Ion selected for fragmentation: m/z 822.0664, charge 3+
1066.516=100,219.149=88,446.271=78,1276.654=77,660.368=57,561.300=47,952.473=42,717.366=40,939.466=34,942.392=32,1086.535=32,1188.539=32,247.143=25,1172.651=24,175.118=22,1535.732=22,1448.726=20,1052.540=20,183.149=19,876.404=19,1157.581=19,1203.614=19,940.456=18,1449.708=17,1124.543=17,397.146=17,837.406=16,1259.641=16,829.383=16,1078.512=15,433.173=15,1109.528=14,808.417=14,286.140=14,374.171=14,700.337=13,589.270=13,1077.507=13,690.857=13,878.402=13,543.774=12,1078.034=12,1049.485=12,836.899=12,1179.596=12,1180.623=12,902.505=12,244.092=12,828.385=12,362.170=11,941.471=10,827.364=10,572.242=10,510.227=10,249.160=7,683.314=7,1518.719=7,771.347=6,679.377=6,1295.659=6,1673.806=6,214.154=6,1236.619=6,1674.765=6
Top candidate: FVDGLM(ox)IHSGDPINEYVDTAVR (prob. 0.99)
Modifications: oxidation on M6 | Calculated mass: 2463.1740 Da | Precursor mass error: +1.4 ppm | Share of listed intensity explained: 56% | Bond coverage: 12 of 21 | Source protein: 40S ribosomal protein S3 (MEDL_56750, A0A8S3UUA7) | Position in protein: 152-173 | Species: Mytilus edulis | Measured neutral mass: 2463.177 Da
Labelled peaks:
1066.516=100 y9+,219.149=88 a2+,446.271=78 y4+,1276.654=77 y11+,660.368=57 y6+,561.300=47 y5+,952.473=42 y8+,717.366=40 unknown,939.466=34 unknown,942.392=32 unknown,1086.535=32 unknown,1188.539=32 b11+,247.143=25 b2+,1172.651=24 unknown,175.118=22 y1+,1535.732=22 y14+,1448.726=20 unknown,1052.540=20 unknown,183.149=19 unknown,876.404=19 unknown,1157.581=19 unknown,1203.614=19 unknown,940.456=18 unknown,1449.708=17 unknown,1124.543=17 b11-CH4SO+,397.146=17 int(HSGD),837.406=16 y15++ iso1,1259.641=16 unknown,829.383=16 unknown,1078.512=15 unknown,433.173=15 int(DGLM(ox)),1109.528=14 y20++,808.417=14 unknown,286.140=14 int(DGL),374.171=14 unknown,700.337=13 unknown,589.270=13 unknown,1077.507=13 unknown,690.857=13 unknown,878.402=13 unknown,543.774=12 unknown,1078.034=12 unknown,1049.485=12 y9-NH3+,836.899=12 y15++,1179.596=12 y10+,1180.623=12 unknown,902.505=12 unknown,244.092=12 int(NE),828.385=12 y15-NH3++,362.170=11 b3+,941.471=10 unknown,827.364=10 unknown,572.242=10 unknown,510.227=10 unknown,249.160=7 unknown,683.314=7 unknown,1518.719=7 y14-NH3+,771.347=6 unknown,679.377=6 unknown,1295.659=6 unknown,1673.806=6 unknown,214.154=6 unknown,1236.619=6 unknown,1674.765=6 unknown

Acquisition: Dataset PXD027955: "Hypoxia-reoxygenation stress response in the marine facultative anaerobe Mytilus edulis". The material is from Mytilus edulis. Enzyme: trypsin. Run on Q Exactive.